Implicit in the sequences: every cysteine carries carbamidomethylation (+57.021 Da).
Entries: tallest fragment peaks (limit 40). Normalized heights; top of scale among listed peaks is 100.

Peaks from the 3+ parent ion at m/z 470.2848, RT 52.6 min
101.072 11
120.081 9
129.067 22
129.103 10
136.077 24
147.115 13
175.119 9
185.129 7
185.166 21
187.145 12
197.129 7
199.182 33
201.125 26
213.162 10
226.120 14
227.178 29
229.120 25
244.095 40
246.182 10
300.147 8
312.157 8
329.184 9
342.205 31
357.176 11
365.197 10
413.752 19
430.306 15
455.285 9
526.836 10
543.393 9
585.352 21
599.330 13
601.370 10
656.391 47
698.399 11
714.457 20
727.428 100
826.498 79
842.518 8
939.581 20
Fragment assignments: 727.428 = y7; 826.498 = y8; 656.391 = y6; 244.095 = b3; 199.182 = int LL-CO; 342.205 = int DLL; 227.178 = int LL; 201.125 = int DL-CO; 229.120 = int DL; 129.067 = b2; 585.352 = y5; 185.166 = int IV-CO; 939.581 = y9; 413.752 = y8^2; 226.120 = int PQ; 147.115 = y1; 357.176 = b4; 101.072 = a2; 213.162 = int IV; 526.836 = y10^2; 129.103 = y1-H2O; 329.184 = a4
Best hit: GADLLIVAAGRPQK (0.99)
Mods: none
Calculated mass: 1407.8198 Da
Precursor error: +9.1 ppm
Matched intensity: 75%
Cleavages seen: 9 of 13
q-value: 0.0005
Observed mass: 1407.833 Da
Residues the ladder does not order: G1-A2, G10-Q13

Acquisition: Proteins were proteolysed with trypsin. The instrument in this experiment was Orbitrap Fusion Lumos; ions were fragmented by HCD.